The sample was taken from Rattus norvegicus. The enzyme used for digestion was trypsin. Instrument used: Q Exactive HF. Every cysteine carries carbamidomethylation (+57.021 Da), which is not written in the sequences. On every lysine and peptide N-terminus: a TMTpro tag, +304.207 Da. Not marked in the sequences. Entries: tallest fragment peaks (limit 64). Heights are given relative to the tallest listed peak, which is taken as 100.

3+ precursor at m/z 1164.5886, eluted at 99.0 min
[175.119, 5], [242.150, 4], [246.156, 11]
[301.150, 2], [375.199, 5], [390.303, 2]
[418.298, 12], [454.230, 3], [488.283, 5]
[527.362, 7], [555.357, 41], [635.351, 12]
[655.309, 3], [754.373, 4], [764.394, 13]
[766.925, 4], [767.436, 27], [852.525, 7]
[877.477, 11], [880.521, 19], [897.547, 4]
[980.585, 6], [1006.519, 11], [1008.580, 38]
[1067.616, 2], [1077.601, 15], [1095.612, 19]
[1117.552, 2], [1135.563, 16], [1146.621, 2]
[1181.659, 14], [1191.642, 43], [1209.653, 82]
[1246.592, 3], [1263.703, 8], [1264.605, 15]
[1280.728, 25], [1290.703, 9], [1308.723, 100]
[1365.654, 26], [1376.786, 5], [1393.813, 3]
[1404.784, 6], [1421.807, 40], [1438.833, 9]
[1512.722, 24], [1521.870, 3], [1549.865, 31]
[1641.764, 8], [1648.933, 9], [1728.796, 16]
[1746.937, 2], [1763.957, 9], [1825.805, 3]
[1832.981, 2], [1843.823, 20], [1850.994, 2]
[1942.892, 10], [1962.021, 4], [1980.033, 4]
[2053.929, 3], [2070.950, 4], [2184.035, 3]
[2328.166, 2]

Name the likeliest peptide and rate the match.
LHPDLQSNVLQVDSEFTEEEIEFLEAR
Conf.: 0.99

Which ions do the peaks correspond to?
m/z 175.119: y1+
m/z 242.150: internal LQ
m/z 246.156: y2+
m/z 301.150: internal SNV
m/z 375.199: y3+
m/z 390.303: a1+
m/z 418.298: b1+
m/z 454.230: internal PDLQ
m/z 488.283: y4+
m/z 527.362: a2+
m/z 555.357: b2+
m/z 635.351: y5+
m/z 655.309: internal PDLQSN
m/z 764.394: y6+
m/z 766.925: b11-NH3++
m/z 767.436: b4+
m/z 852.525: a5+
m/z 877.477: y7+
m/z 880.521: b5+
m/z 980.585: a6+
m/z 1006.519: y8+
m/z 1008.580: b6+
m/z 1067.616: a7+
m/z 1077.601: b7-H2O+
m/z 1095.612: b7+
m/z 1117.552: y9-H2O+
m/z 1135.563: y9+
m/z 1181.659: a8+
m/z 1191.642: b8-H2O+
m/z 1209.653: b8+
m/z 1246.592: y10-H2O+
m/z 1264.605: y10+
m/z 1280.728: a9+
m/z 1290.703: b9-H2O+
m/z 1308.723: b9+
m/z 1365.654: y11+
m/z 1393.813: a10+
m/z 1404.784: b10-NH3+
m/z 1421.807: b10+
m/z 1512.722: y12+
m/z 1521.870: a11+
m/z 1549.865: b11+
m/z 1641.764: y13+
m/z 1648.933: b12+
m/z 1728.796: y14+
m/z 1746.937: b13-NH3+
m/z 1763.957: b13+
m/z 1825.805: y15-H2O+
m/z 1832.981: b14-H2O+
m/z 1843.823: y15+
m/z 1850.994: b14+
m/z 1942.892: y16+
m/z 1962.021: b15-H2O+
m/z 1980.033: b15+
m/z 2053.929: y17-NH3+
m/z 2070.950: y17+
m/z 2184.035: y18+

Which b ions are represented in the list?
b1, b2, b4, b5, b6, b7, b8, b9, b10, b11, b12, b13, b14 and b15.

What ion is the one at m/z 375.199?
mz=375.199; ion=y3+; description=the last 3 residues (EAR), charge 1+

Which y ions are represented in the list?
y1, y2, y3, y4, y5, y6, y7, y8, y9, y10, y11, y12, y13, y14, y15, y16, y17 and y18.

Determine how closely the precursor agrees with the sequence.
Since the calculated m/z is 1164.5882, the error works out to +0.3 ppm.